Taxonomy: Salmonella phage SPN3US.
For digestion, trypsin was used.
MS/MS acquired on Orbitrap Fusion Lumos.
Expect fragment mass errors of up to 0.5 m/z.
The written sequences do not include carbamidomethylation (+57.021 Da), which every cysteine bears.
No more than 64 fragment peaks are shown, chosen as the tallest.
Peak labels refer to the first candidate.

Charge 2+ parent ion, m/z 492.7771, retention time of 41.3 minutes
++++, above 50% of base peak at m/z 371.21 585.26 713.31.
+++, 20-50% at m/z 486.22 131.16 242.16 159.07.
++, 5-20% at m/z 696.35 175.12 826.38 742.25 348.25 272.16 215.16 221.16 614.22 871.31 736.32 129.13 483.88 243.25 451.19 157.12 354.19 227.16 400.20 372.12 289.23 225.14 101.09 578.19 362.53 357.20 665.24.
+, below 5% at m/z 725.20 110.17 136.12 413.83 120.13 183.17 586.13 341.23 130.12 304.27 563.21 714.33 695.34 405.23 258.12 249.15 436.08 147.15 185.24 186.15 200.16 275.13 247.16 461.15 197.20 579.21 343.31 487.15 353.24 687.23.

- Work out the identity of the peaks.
  a2 (131.16) | y1-H2O (157.12) | b2 (159.07) | y1 (175.12) | b3 (272.16) | y6-H2O++ (348.25) | y3-H2O (353.24) | y3-NH3 (354.19) | y6++ (357.20) | y3 (371.21) | y3 isotope (372.12) | b4 (400.20) | p-H2O++ (483.88) | y4 (486.22) | y4 isotope (487.15) | y5 (585.26) | y5 isotope (586.13) | b6 (614.22) | y6-H2O (695.34) | y6-NH3 (696.35) | y6 (713.31) | y6 isotope (714.33) | y7 (826.38)

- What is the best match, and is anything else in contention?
  1. SALQVDPVR [0.99]

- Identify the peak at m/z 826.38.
  Ion: y7. m/z: 826.38. Corresponds to the last 7 residues (LQVDPVR), charge 1+.

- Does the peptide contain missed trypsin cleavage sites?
  None present.

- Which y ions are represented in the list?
  y1, y3, y4, y5, y6 and y7.

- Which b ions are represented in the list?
  b2, b3, b4 and b6.